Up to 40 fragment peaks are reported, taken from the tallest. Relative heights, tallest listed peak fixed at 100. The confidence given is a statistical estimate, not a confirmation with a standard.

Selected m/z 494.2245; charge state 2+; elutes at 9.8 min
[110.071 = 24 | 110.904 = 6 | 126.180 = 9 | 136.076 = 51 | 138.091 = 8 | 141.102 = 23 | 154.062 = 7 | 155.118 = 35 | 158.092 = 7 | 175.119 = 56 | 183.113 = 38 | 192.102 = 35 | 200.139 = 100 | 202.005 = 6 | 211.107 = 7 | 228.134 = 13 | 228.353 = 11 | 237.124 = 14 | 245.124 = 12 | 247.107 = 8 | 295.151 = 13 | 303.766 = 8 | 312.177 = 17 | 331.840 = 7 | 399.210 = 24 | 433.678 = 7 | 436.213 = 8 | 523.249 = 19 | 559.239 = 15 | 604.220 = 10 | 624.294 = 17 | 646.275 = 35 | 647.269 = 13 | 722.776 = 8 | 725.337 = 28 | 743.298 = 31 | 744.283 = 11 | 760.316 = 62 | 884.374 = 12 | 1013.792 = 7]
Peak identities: 175.119 (y1 +R); 312.177 (y2 +H); 399.210 (y3 +S); 559.239 (y4 +C(+57.02)); 646.275 (y5 +S); 760.316 (y6 +N); 228.134 (b2 +NL); 158.092 (y1-NH3); 295.151 (y2-NH3); 211.107 (b2-NH3); 200.139 (a2); 110.071 (immonium H)
Sequence: NLNSC(+57.02)SHR
Posterior probability: 99%
PTMs: carbamidomethylation on C5; Elemental formula: C37H62N16O14S; Bond coverage: 6 of 7; Precursor neutral mass: 986.434 Da; Order not fixed by the main ion series: N1-L2

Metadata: The sample analysed here came from Drosophila melanogaster. The sample: extract: affinity pull-down. The digest was prepared with trypsin. The fragmentation method was HCD, and the measurements were made on Q Exactive.